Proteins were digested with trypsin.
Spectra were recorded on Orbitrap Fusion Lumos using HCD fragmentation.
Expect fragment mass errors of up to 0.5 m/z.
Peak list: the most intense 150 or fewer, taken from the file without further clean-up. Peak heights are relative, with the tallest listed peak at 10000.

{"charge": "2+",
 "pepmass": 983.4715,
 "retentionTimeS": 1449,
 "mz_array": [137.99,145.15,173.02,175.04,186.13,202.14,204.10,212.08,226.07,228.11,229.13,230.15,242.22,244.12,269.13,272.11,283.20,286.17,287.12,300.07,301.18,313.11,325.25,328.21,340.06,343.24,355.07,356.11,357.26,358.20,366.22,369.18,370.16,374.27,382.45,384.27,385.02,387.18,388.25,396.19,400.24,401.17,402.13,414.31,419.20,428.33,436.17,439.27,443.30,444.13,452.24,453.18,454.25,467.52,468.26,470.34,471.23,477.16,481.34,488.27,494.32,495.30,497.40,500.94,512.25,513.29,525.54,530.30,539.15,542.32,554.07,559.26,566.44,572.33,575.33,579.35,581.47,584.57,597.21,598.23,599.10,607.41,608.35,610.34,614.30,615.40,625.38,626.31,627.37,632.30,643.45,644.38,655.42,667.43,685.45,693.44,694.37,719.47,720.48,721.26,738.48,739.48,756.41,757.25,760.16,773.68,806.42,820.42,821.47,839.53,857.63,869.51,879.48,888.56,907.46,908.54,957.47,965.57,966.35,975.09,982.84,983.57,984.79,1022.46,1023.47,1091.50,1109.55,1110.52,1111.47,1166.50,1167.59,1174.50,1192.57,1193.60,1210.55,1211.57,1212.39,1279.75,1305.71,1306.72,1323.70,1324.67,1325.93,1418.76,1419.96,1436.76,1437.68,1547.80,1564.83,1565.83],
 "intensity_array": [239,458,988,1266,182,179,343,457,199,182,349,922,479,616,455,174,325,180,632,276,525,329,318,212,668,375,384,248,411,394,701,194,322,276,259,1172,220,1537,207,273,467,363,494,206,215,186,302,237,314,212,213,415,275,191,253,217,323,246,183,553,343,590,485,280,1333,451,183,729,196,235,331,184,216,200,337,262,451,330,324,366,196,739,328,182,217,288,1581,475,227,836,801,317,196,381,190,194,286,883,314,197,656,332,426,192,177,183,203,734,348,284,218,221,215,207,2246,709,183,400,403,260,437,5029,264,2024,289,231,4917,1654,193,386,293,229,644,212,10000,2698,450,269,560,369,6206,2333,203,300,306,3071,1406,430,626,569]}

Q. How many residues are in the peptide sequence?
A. Number of residues: 20.

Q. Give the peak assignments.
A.
  175.04 y1 +R
  387.18 y3 +PD
  488.27 y4 +T
  575.33 y5 +S
  632.30 y6 +G
  719.47 y7 +S
  820.42 y8 +T
  907.46 y9 +S
  1022.46 y10 +D
  1109.55 y11 +S
  1210.55 y12 +T
  1323.70 y13 +L
  1436.76 y14 +L
  1564.83 y15 +Q
  173.02 b2 +TA
  244.12 b3 +A
  301.18 b4 +G
  530.30 b6 +TQ
  643.45 b7 +L
  756.41 b8 +L
  857.63 b9 +T
  470.34 y4-H2O
  471.23 y4-NH3
  614.30 y6-H2O
  1091.50 y11-H2O
  1192.57 y12-H2O
  1305.71 y13-H2O
  1418.76 y14-H2O
  1547.80 y15-NH3
  283.20 b4-H2O
  384.27 b5-H2O
  512.25 b6-H2O
  625.38 b7-H2O
  738.48 b8-H2O
  839.53 b9-H2O
  145.15 a2
  374.27 a5
  388.25 y3 isotope
  644.38 b7 isotope
  720.48 y7 isotope
  757.25 b8 isotope
  821.47 y8 isotope
  908.54 y9 isotope
  1023.47 y10 isotope
  1110.52 y11 isotope
  1211.57 y12 isotope
  1324.67 y13 isotope
  1419.96 y14-H2O isotope
  1437.68 y14 isotope
  1565.83 y15 isotope

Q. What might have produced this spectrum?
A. TAAGTQLLTSDSTSGSTPDR (near certain, 99%)

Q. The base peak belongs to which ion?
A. m/z 1210.55 = y12; the last 12 residues (TSDSTSGSTPDR), charge 1+.